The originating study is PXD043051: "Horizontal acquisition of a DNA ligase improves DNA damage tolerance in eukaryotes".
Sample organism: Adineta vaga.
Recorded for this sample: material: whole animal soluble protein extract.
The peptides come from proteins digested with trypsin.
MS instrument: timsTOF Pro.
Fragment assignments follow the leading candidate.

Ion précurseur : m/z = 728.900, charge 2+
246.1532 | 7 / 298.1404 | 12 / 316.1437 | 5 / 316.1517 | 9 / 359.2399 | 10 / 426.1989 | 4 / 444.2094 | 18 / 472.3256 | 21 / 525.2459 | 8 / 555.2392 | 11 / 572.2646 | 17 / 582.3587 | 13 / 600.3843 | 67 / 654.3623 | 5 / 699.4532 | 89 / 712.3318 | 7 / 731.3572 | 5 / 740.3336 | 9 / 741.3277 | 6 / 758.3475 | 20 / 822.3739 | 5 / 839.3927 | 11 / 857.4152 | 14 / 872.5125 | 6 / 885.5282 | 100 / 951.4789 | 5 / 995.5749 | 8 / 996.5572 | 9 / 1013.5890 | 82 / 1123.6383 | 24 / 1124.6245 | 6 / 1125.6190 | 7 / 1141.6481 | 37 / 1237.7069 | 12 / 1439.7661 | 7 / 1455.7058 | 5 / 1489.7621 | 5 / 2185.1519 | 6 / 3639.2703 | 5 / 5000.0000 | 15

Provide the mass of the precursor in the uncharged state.
The expression (m/z − 1.00728) × 2 evaluates to 1455.785 Da.

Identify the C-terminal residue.
Arginine, written R.

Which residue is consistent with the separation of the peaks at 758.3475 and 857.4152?
The two peaks differ by 99.0677; this matches valine (V), residue mass 99.0684.

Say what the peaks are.
246.1532 is y(2) | 359.2399 is y(3) | 472.3256 is y(4) | 600.3843 is y(5) | 699.4532 is y(6) | 885.5282 is y(7) | 1013.5890 is y(8) | 1141.6481 is y(9) | 316.1517 is b(3) | 444.2094 is b(4) | 572.2646 is b(5) | 758.3475 is b(6) | 857.4152 is b(7) | 996.5572 is y(8)-NH3 | 1124.6245 is y(9)-NH3 | 1237.7069 is y(10)-NH3 | 298.1404 is b(3)-H2O | 426.1989 is b(4)-H2O | 555.2392 is b(5)-NH3 | 740.3336 is b(6)-H2O | 741.3277 is b(6)-NH3 | 839.3927 is b(7)-H2O | 1125.6190 is y(9)-NH3 isotope

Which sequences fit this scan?
DSLQQWVQLLAR
Assignment confidence: 99%

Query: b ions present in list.
b3, b4, b5, b6 and b7.